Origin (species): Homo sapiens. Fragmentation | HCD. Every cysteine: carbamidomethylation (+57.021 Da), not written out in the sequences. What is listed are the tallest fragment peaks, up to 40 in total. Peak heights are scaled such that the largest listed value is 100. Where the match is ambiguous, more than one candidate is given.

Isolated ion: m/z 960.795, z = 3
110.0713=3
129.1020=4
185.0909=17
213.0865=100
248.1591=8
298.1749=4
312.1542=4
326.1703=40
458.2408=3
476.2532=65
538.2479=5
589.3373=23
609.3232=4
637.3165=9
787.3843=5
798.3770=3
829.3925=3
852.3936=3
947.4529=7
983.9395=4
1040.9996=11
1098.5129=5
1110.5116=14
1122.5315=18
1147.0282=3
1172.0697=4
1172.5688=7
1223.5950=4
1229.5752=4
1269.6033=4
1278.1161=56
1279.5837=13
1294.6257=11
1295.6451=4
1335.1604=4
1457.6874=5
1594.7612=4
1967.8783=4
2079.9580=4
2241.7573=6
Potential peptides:
#1 PDLPDVYGNTTLHYAIYNEDIPMTK (firm)
Mods: none
Elemental formula: C130H194N30O42S
Monoisotopic mass: 2879.3688 Da
Explained intensity: 88%
Taxon: Homo sapiens
Explained peaks: 110.0713 [imm H]; 129.1020 [y1-H2O]; 185.0909 [a2]; 213.0865 [b2]; 248.1591 [y2]; 298.1749 [a3]; 312.1542 [internal PDV]; 326.1703 [b3]; 458.2408 [y4-H2O]; 476.2532 [y4]; 538.2479 [b5]; 589.3373 [y5]; 609.3232 [a6]; 637.3165 [b6]; 829.3925 [b15++]; 947.4529 [y8]; 1040.9996 [y18++]; 1110.5116 [y9]; 1122.5315 [y19++]; 1172.0697 [y20++]; 1172.5688 [y20++ iso1]; 1223.5950 [y10]; 1229.5752 [y21++]; 1269.6033 [b12-NH3]; 1278.1161 [y22++]; 1294.6257 [y11]; 1457.6874 [y12]; 1594.7612 [y13]